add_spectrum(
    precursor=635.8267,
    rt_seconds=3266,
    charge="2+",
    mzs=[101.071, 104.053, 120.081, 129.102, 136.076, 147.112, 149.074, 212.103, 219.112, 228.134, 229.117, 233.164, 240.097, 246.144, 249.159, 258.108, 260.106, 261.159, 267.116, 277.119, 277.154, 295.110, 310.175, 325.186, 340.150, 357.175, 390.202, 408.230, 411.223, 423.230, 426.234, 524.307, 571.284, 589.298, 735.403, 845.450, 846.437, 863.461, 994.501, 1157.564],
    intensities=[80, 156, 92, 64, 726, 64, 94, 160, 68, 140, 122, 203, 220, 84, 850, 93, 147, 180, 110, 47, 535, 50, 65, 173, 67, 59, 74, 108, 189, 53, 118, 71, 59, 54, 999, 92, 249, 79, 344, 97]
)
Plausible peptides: {"IYMQPNITYK": 0.99}
Matched intensity: 78%; Bond coverage: 8 of 9; Source protein: TonB-dependent receptor domain protein (PBR_0805, D8E0I0); Species: Segatella baroniae; Observed mass: 1269.639 Da; Residues whose order the peaks leave open: P5-N6
Explained peaks: 735.403 = y6, 249.159 = a2, 136.076 = immonium Y, 277.154 = b2, 994.501 = y8, 846.437 = y7-NH3, 411.223 = y3, 325.186 = internal PNI, 212.103 = internal PN, 104.053 = immonium M, 260.106 = internal MQ, 228.134 = internal NI, 426.234 = internal PNIT, 267.116 = internal YM-CO, 1157.564 = y9, 845.450 = y7-H2O, 101.071 = immonium Q, 863.461 = y7, 524.307 = y4, 310.175 = y2, 147.112 = y1, 129.102 = y1-H2O, 589.298 = internal PNITY, 423.230 = y7-H2O^2+, 295.110 = internal YM

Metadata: Organism of origin: Segatella baroniae B14. Sample details: strain: B14; material: cells; medium: M2-B. The protease used was trypsin. Instrument: Q Exactive HF (fragmentation by HCD).